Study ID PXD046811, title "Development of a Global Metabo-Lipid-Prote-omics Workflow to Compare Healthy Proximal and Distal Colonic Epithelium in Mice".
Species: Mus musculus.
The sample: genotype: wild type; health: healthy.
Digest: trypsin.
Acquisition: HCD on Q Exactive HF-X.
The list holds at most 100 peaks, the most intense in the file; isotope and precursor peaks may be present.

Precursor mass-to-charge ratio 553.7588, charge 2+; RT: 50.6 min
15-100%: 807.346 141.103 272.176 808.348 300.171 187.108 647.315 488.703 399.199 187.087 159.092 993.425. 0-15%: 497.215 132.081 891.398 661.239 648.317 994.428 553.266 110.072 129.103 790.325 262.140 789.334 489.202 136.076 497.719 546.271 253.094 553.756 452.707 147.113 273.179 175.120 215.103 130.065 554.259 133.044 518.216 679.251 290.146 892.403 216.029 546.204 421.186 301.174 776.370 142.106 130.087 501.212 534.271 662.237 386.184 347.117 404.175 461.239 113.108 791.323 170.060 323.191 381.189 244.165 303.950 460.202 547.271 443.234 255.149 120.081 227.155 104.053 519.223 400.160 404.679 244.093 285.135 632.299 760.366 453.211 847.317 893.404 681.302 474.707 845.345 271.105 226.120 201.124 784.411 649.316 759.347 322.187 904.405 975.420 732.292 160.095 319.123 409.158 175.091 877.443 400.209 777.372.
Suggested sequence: LWC[Carbamidomethyl]TFHDK
Confidence in the match: high
Modifications: carbamidomethylation on C3
Elemental formula: C51H71N13O13S
Calculated mass: 1105.5015 Da
Observed mass: 1105.503 Da
Order taken from the database: none
Peak labels:
y1 +K: 147.113
y2 +D: 262.140
y3 +H: 399.199
y4 +F: 546.271
y5 +T: 647.315
y6 +C[Carbamidomethyl]: 807.346
y6 2+: 404.175
y7 +W: 993.425
y7 2+: 497.215
b2 +LW: 300.171
b3 +C[Carbamidomethyl]: 460.202
y1-H2O: 129.103
y1-NH3: 130.087
y3-H2O: 381.189
y6-H2O: 789.334
y6-NH3: 790.325
y7-H2O: 975.420
y7-NH3 2+: 488.703
a2: 272.176
parent 2+: 553.756
internal HD: 253.094
internal FH: 285.135
internal WC[Carbamidomethyl]-CO: 319.123
internal WC[Carbamidomethyl]: 347.117
internal TFH: 386.184
internal FHD: 400.160
internal C[Carbamidomethyl]TF: 409.158
internal TFHD: 501.212
H immonium: 110.072
F immonium: 120.081
C(cam) immonium: 133.044
W immonium: 159.092
W immonium isotope: 160.095
a2 isotope: 273.179
b2 isotope: 301.174
y6 2+ isotope: 404.679
y7-NH3 2+ isotope: 489.202
y7 2+ isotope: 497.719
y4 isotope: 547.271
parent 2+ isotope: 554.259
y6-NH3 isotope: 791.323
y6 isotope: 808.348
y7 isotope: 994.428
Likely co-fragmented peptide: DVDQNLMDR, 2+, precursor 553.25. Ions: y1 175.120, b2 215.103, y2 290.146, y3 421.186, y4 534.271, y5 648.317, y6 776.370, y7 891.398